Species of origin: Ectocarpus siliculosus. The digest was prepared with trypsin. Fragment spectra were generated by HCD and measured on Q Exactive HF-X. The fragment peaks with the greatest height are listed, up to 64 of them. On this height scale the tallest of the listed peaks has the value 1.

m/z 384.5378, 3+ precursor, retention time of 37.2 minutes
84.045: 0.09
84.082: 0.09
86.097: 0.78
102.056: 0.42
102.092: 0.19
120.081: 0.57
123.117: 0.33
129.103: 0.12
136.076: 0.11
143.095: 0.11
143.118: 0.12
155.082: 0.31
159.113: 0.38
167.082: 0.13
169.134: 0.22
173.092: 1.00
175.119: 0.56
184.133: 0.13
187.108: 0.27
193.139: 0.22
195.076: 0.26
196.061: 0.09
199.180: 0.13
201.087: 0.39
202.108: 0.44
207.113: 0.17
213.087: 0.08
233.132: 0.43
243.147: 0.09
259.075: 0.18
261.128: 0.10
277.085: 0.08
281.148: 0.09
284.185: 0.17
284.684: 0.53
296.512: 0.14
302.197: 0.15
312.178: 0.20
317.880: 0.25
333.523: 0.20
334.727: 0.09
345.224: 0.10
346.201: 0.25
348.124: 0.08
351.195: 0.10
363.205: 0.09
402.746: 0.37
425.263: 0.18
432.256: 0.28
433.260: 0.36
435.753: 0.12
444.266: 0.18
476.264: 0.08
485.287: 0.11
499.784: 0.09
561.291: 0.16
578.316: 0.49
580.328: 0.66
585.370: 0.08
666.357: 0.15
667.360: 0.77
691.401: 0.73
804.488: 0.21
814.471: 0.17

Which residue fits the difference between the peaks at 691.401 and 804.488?
The gap comes to 113.087. The residue that fits is leucine or isoleucine (L/I), residue mass 113.084.

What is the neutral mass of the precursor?
1150.592 Da = 3 × (m/z − 1.00728).

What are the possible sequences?
AEM[Oxidation]ILH[Oxidation]LHR [90%]

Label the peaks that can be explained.
imm. E-H2O 84.045, imm. L/I 86.097, imm. E 102.056, a_2 173.092, y_1 175.119, b_2 201.087, y_4-NH3 2+ 281.148, y_2 312.178, y_5 2+ 346.201, b_3 348.124, precursor-CH4SO 3+ 363.205, y_6 2+ 402.746, y_3 425.263, y_7-CH4SO 2+ 444.266, y_7 2+ 476.264, y_4-NH3 561.291, y_4 578.316, y_5 691.401, y_6 804.488

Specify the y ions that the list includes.
y1, y2, y3, y4, y5, y6 and y7.